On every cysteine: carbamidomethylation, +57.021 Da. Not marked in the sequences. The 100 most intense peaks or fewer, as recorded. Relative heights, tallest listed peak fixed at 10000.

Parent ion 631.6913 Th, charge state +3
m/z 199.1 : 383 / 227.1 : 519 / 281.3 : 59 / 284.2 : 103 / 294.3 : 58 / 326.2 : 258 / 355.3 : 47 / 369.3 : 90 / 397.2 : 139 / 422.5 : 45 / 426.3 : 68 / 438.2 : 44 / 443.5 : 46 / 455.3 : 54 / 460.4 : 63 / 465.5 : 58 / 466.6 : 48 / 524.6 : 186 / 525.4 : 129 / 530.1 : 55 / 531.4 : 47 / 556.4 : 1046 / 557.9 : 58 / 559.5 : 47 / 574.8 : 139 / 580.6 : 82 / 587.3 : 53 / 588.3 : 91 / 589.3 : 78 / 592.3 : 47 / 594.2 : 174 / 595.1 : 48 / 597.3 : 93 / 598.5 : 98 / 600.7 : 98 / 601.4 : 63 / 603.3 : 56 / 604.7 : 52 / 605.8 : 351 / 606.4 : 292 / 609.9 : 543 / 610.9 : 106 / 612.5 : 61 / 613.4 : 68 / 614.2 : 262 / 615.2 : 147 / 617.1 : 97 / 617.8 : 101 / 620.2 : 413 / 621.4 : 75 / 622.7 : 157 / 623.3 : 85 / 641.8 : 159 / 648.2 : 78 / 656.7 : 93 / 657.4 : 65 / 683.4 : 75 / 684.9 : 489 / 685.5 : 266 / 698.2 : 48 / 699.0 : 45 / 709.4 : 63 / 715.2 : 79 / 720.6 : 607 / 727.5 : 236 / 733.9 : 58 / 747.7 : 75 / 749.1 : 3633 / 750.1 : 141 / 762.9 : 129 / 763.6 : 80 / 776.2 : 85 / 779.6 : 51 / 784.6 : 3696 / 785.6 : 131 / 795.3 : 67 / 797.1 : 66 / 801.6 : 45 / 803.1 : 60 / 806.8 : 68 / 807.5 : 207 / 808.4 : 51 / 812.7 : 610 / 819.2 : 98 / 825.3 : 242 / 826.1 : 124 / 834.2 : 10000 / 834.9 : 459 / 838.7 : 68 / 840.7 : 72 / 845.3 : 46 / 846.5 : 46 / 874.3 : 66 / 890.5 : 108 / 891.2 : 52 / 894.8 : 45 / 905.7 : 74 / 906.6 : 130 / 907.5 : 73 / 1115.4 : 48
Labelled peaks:
605.8: y9 2+
684.9: y11 2+
720.6: y12 2+
749.1: y13 2+
784.6: y14 2+
834.2: y15 2+
556.4: y15 3+
227.1: b2
326.2: b3
Candidate: LIVAGASAYPRTIDFK(carb)K
ID confidence: 75%

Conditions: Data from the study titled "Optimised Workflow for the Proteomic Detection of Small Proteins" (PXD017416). Source organism: Bacillus subtilis subsp. subtilis str. 168. Experimental condition: strain: 168 trp+; material: cells; extract: Lys-C digest; method: LTQ Orbitrap Elite, CID. Fragmentation was done with CID. Fragment tolerance: 0.5 m/z.